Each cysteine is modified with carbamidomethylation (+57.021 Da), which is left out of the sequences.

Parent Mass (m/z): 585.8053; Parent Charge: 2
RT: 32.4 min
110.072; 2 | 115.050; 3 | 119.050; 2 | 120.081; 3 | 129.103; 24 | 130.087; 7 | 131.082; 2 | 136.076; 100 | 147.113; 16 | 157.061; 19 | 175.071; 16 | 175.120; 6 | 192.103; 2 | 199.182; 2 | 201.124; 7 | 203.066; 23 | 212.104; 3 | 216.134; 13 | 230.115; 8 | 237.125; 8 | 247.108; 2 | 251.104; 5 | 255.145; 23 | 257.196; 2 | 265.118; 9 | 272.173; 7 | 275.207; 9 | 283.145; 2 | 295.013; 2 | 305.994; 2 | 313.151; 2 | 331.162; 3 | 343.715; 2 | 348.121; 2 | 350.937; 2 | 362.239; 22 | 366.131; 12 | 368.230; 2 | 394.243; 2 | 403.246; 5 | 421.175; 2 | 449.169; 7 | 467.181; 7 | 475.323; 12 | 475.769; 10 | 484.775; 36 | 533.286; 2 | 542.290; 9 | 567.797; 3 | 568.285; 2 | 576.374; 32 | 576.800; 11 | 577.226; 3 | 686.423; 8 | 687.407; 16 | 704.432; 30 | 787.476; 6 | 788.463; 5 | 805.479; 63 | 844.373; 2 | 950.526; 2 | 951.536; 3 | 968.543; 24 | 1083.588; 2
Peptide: SDYTQTLSKK, probability 0.99
Chemical formula: C50H83N13O19 | Share of listed intensity explained: 85% | Observed mass: 1169.596 Da
Peak assignments: 147.113 -> y1, 275.207 -> y2, 362.239 -> y3, 475.323 -> y4, 576.374 -> y5, 704.432 -> y6, 805.479 -> y7, 403.246 -> y7 2+, 968.543 -> y8, 484.775 -> y8 2+, 542.290 -> y9 2+, 203.066 -> b2, 366.131 -> b3, 467.181 -> b4, 129.103 -> y1-H2O, 130.087 -> y1-NH3, 257.196 -> y2-H2O, 686.423 -> y6-H2O, 687.407 -> y6-NH3, 343.715 -> y6-H2O 2+, 787.476 -> y7-H2O, 788.463 -> y7-NH3, 394.243 -> y7-H2O 2+, 950.526 -> y8-H2O, 475.769 -> y8-H2O 2+, 533.286 -> y9-H2O 2+, 348.121 -> b3-H2O, 449.169 -> b4-H2O, 577.226 -> b5-H2O, 175.071 -> a2, 576.800 -> parent-H2O 2+, 201.124 -> int LS, 212.104 -> int TQ-H2O, 216.134 -> int SK, 230.115 -> int TQ, 237.125 -> int YT-CO, 247.108 -> int YT-H2O, 265.118 -> int YT, 313.151 -> int TQT-H2O, 331.162 -> int TQT, 136.076 -> imm(Y), 951.536 -> y8-H2O isotope

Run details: Species: Homo sapiens. The spectra were recorded with HCD fragmentation.